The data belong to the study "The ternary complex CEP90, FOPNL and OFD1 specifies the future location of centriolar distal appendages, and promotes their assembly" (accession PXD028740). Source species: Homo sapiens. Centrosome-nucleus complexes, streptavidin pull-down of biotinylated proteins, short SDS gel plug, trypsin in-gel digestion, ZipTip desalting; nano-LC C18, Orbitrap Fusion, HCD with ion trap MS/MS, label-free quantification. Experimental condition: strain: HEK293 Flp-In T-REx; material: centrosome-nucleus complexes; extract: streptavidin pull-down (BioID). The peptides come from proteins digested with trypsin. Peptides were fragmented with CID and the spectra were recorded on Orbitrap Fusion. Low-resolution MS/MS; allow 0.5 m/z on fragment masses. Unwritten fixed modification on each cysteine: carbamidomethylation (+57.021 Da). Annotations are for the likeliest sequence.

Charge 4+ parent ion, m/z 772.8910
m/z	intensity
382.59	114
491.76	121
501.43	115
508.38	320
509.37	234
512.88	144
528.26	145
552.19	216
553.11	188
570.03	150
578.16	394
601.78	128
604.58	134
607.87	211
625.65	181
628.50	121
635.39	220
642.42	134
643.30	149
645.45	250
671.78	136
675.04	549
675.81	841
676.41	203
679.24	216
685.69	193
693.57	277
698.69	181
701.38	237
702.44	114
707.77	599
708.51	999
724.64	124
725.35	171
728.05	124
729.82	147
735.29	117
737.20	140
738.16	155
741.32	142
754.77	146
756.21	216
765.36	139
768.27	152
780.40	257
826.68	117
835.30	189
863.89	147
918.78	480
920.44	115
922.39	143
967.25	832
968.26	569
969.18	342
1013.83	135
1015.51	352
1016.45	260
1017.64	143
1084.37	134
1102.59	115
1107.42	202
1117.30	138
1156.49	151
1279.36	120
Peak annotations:
1015.51	y9
508.38	y9²⁺
1102.59	y10
693.57	y13²⁺
737.20	y14²⁺
967.25	y18²⁺
701.38	b7
1156.49	b11
765.36	b14²⁺
780.40	y15²⁺ or b8-H2O
918.78	y17²⁺ or y8
702.44	b7 isotope
1016.45	y9 isotope
Peptide call: LGTPSNMPPNFPYISSPSVSPPTPEPLHK
Match confidence: 0.90
Modified residues: none
Chemical formula: C141H214N34O42S
Theoretical neutral mass: 3087.5376 Da
Error: -0.9 ppm
Matched intensity: 25%
Cleavages seen: 7 of 28
Taxon: Homo sapiens
Precursor neutral mass: 3087.535 Da
Residues the ladder does not order: L1-M7, P8-F11, P12-I14, P17-V19, P21-K29